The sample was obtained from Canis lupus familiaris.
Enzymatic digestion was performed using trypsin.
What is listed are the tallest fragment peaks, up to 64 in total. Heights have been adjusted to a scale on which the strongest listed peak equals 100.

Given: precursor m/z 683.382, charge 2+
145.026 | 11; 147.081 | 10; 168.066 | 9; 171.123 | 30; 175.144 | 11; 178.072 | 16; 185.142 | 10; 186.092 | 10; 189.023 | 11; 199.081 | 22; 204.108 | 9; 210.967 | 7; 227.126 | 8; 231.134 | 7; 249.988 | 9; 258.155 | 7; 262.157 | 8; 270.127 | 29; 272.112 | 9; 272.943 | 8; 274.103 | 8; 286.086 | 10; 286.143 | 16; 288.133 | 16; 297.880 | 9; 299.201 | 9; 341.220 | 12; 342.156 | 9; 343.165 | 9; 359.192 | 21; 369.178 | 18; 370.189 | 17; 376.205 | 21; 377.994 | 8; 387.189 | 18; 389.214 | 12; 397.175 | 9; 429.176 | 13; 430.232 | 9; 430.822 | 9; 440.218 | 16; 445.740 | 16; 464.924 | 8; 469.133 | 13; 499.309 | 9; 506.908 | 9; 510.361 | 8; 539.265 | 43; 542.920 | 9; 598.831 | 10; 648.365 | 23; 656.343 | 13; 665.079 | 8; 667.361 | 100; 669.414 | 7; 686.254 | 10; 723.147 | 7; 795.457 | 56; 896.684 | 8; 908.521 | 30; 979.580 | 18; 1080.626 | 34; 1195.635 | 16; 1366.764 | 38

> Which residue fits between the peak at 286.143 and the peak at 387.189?
With a residue mass of 101.048, threonine (T) matches the gap of 101.046.

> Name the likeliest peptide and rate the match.
AVDTALKKYNSR - firm, 99%

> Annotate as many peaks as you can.
262.157 y2, 286.143 b3, 359.192 a4, 369.178 b4-H2O, 376.205 y3, 387.189 b4, 440.218 b5-H2O, 539.265 y4, 667.361 y5, 795.457 y6, 979.580 y8, 1080.626 y9, 1195.635 y10